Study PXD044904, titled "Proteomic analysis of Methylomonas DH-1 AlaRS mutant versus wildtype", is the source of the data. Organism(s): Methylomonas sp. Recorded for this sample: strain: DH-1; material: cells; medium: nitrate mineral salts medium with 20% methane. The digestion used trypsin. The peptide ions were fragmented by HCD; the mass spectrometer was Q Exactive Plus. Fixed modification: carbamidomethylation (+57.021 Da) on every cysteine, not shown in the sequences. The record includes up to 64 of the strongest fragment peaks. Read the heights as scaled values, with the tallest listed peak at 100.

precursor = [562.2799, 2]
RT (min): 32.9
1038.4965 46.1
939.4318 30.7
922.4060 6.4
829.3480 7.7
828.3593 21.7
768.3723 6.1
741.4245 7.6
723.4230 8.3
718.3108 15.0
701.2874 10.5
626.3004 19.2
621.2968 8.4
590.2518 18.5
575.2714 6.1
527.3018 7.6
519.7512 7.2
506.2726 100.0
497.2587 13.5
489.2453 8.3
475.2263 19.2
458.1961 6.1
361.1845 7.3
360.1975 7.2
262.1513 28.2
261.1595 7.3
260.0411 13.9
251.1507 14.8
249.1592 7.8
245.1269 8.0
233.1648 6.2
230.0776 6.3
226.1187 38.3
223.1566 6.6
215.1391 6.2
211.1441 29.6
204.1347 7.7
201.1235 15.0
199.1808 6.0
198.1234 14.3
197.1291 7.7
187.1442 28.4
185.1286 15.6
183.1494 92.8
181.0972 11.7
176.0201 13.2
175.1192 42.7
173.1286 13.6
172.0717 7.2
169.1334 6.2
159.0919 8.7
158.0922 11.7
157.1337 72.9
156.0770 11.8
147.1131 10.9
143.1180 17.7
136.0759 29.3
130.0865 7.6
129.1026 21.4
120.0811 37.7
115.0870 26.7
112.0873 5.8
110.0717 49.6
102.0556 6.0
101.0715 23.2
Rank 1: AIGNFDPFSR [99%]
Formula: C51H74N14O15; Explained intensity: 32%; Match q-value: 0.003; Measured neutral mass: 1122.545 Da; Residues whose order the peaks leave open: A1-I2, G3-N4, P7-F8
Annotation: 506.27 (y4); 157.13 (a2); 175.12 (y1); 120.08 (imm. F); 939.43 (y8); 262.15 (y2); 185.13 (b2); 158.09 (y1-NH3); 621.30 (y5); 489.25 (y4-NH3); 245.13 (y2-NH3); 922.41 (y8-NH3); 768.37 (y6); 112.09 (imm. R-NH3)